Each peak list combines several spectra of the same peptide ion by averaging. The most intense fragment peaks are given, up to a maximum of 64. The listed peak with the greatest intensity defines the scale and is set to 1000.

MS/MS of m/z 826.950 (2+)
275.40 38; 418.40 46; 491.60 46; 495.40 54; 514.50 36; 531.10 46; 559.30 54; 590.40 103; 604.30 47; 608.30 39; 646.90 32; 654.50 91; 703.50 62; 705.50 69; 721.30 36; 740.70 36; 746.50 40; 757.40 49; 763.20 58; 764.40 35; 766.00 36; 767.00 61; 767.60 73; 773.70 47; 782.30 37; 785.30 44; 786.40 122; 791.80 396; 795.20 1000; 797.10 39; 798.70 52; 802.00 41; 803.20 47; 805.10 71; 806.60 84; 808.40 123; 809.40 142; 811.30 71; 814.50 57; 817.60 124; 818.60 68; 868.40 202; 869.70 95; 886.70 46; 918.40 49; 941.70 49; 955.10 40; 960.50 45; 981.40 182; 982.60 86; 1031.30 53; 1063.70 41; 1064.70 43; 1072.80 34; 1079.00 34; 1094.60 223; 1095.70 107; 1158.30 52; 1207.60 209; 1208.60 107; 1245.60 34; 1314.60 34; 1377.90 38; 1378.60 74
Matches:
#1 GAM(+15.99)GILLLYDVTDKK | high, 99%
Modifications: oxidation on M3; Chemical formula: C74H125N17O23S; Intensity explained: 33%; Cleavages seen: 8 of 14
Interpreted peaks: 559.30 (b6), 590.40 (y5), 604.30 (y10(2+)), 654.50 (b7-H2O), 705.50 (y6), 757.40 (a8), 785.30 (b8), 817.60 (precursor-H2O(2+)), 868.40 (y7), 981.40 (y8), 982.60 (y8+i), 1063.70 (b10), 1094.60 (y9), 1095.70 (y9+i), 1207.60 (y10), 1208.60 (y10+i), 1245.60 (b12-H2O), 1377.90 (y12), 1378.60 (b13)

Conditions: Biological source: Schizosaccharomyces pombe. The technique used to fragment the peptides was CID. The fragment scans are low resolution (about ±0.5 m/z).